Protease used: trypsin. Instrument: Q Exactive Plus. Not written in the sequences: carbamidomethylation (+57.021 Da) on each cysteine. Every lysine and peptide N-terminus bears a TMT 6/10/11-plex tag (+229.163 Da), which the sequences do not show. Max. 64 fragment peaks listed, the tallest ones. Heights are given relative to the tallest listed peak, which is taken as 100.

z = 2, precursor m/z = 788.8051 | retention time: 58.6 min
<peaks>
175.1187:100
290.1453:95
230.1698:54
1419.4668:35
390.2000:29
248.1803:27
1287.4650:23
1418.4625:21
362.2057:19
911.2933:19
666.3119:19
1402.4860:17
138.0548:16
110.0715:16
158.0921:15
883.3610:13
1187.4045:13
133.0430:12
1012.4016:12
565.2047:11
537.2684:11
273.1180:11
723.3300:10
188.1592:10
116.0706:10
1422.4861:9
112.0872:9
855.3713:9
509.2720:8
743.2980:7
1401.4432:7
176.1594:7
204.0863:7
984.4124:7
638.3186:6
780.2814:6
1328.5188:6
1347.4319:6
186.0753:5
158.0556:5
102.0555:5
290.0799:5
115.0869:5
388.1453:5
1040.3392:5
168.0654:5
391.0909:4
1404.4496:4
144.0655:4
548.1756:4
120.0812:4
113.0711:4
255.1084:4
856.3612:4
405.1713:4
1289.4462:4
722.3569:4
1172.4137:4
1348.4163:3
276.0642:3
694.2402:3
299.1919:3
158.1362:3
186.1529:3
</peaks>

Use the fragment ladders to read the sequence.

Precursor m/z 788.8051 at 2+ works out to 1575.596 Da neutral mass.

y ions, from the C-terminus, starting at water plus a proton (19.018):
y1 175.1187: +156.1009 = R
y2 290.1453: +115.0266 = D
y3 405.1713: +115.0260 = D
y4 565.2047: +160.0334 = C(+57.02)
y5 694.2402: +129.0355 = E
y7 911.2933: +217.0531 = a gap that fits C(+57.02) + G (order open)
y8 1040.3392: +129.0459 = E
y9 1187.4045: +147.0653 = F
Difference between MH+ and the last y ion: 389.20 = C(+57.02) with the terminal +229.16

b series, N-terminal end first, starting from the mass of a proton (1.007):
b1 390.2000: +389.1927 = C(+57.02) with the terminal +229.16
b2 537.2684: +147.0684 = F
b3 666.3119: +129.0435 = E
b4 723.3300: +57.0181 = G
b5 883.3610: +160.0310 = C(+57.02)
b6 1012.4016: +129.0406 = E
b8 1287.4650: +275.0634 = a gap that fits C(+57.02) + D (order open)
b9 1402.4860: +115.0210 = D
Remainder from the last b ion to MH+ minus water: 156.11 = R

Calculated mass 1575.596 Da; matched peptide CFEGCECDDR.

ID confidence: 0.99
Annotation: 102.06 is imm E; 112.09 is imm R-NH3; 120.08 is imm F; 133.04 is imm C(cam); 158.09 is y1-NH3; 175.12 is y1; 230.17 is intact tag; 273.12 is y2-NH3; 276.06 is CD internal; 290.08 is CE internal; 290.15 is y2; 362.21 is a1; 388.15 is y3-NH3; 390.20 is b1; 391.09 is CDD internal; 405.17 is y3; 509.27 is a2; 537.27 is b2; 548.18 is y4-NH3; 565.20 is y4; 638.32 is a3; 666.31 is b3; 694.24 is y5; 723.33 is b4; 855.37 is a5; 883.36 is b5; 911.29 is y7; 984.41 is a6; 1012.40 is b6; 1040.34 is y8; 1187.40 is y9; 1287.47 is b8; 1402.49 is b9